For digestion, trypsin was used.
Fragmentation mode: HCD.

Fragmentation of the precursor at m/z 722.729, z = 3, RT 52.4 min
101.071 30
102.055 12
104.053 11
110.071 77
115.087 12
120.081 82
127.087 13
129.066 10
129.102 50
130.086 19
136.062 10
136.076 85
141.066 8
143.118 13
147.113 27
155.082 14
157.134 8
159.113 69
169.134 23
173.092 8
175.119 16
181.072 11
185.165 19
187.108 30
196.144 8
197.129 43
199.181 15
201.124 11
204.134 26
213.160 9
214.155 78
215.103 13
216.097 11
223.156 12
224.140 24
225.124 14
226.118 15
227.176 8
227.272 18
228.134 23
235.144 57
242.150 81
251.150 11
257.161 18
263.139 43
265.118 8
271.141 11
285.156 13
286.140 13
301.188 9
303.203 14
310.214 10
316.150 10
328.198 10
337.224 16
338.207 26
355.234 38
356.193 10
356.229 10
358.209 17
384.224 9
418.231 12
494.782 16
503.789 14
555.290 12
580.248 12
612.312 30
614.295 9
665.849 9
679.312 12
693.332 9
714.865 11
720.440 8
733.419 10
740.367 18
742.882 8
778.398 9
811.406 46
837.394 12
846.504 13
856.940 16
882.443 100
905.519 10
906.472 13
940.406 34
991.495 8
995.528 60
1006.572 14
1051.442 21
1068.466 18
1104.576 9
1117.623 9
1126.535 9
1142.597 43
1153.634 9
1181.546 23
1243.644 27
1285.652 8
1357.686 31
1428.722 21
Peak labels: 101.071: a1 | 110.071: Imm-H | 120.081: Imm-F | 129.102: y1-H2O | 130.086: y1-NH3 | 147.113: y1 | 185.165: internal IV-CO | 187.108: y2-NH3 | 199.181: internal LI-CO | 204.134: y2 | 213.160: internal IV | 214.155: a2 | 215.103: internal DV | 216.097: internal NT | 224.140: b2-H2O | 225.124: b2-NH3 | 227.176: internal LI | 228.134: internal GGI | 242.150: b2 | 271.141: internal AAQ | 285.156: internal GGGI | 303.203: y3 | 337.224: b3-H2O | 338.207: b3-NH3 | 355.234: b3 | 356.193: internal GIAN | 384.224: internal IAAQ | 418.231: y4 | 555.290: y5 | 612.312: y6 | 714.865: y14++ | 720.440: b8-H2O | 740.367: y7 | 811.406: y8 | 856.940: y18++ | 882.443: y9 | 905.519: b10-H2O | 906.472: y19++ | 995.528: y10 | 1006.572: b11-H2O | 1142.597: y11 | 1153.634: b12-H2O | 1243.644: y12 | 1357.686: y13 | 1428.722: y14
Candidate: QLIVGGGIANTFIAAQGHDVGK
Certainty: 0.99
Lower-ranked matches: none close
Elemental formula: C96H156N28O29; Calculated mass: 2165.1593 Da; Matched intensity: 58%; Bond coverage: 17 of 21; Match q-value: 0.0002; Neutral mass: 2165.165 Da